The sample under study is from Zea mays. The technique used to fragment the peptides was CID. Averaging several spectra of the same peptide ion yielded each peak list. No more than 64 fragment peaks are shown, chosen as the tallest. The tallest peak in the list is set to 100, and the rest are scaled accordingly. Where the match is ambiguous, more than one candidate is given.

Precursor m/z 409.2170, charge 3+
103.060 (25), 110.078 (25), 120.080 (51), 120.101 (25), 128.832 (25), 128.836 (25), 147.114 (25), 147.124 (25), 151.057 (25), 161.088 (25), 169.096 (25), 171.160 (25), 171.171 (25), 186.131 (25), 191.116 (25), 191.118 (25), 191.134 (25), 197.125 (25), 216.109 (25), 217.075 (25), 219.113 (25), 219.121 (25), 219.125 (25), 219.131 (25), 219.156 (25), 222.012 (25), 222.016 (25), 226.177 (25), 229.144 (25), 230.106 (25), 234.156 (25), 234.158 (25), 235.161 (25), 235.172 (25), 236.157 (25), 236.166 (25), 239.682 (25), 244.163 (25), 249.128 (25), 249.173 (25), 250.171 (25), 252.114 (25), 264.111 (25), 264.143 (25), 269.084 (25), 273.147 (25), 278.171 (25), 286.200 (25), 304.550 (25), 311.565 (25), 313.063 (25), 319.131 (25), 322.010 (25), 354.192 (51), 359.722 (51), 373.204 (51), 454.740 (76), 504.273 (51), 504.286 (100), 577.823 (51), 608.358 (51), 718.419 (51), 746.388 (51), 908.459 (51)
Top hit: AFVYHNFLSK
How sure: 99%
Elemental formula: C60H84N14O14 | Calculated monoisotopic mass: 1224.6291 Da | Order not fixed by the main ion series: N6-L8
Interpreted peaks: immonium F 120.08 | y1 147.11 | a2 191.12 | b2 219.11 | y2 234.16 | y6 2+ 373.20 | y7 2+ 454.74 | y8 2+ 504.27 | y9 2+ 577.82 | y5 608.36 | y7 908.46